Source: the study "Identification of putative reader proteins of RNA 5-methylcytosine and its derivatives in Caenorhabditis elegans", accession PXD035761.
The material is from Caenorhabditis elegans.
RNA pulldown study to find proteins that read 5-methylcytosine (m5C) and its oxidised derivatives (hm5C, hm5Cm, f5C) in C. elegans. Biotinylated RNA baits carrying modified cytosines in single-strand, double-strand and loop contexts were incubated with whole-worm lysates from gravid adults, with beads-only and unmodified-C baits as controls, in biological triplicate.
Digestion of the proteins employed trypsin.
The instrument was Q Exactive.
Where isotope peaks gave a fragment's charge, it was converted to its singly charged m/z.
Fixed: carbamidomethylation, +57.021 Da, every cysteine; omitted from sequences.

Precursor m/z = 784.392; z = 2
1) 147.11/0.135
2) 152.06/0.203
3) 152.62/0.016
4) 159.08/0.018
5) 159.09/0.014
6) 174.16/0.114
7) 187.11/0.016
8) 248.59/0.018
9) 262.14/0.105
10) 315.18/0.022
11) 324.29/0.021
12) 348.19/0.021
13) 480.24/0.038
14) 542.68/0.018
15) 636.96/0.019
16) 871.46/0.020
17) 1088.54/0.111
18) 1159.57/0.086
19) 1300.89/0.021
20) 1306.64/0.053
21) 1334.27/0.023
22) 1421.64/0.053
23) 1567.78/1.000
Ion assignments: 147.11 y1 +K | 262.14 y2 +D | 480.24 y4 +AF | 159.08 b2 +AS | 315.18 b3 +R | 1088.54 b10 | 1159.57 b11 +A | 1306.64 b12 +F | 1421.64 b13 +D | 1567.78 precursor
Proposed sequence: ASRPVLSFDDAFDK (probable)
Modified residues: none; Elemental formula: C70H106N18O23; Bonds covered: 6 of 13; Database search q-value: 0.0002; Species: Caenorhabditis elegans; Precursor neutral mass: 1566.769 Da; Order not fixed by the main ion series: A1-S2, P4-D10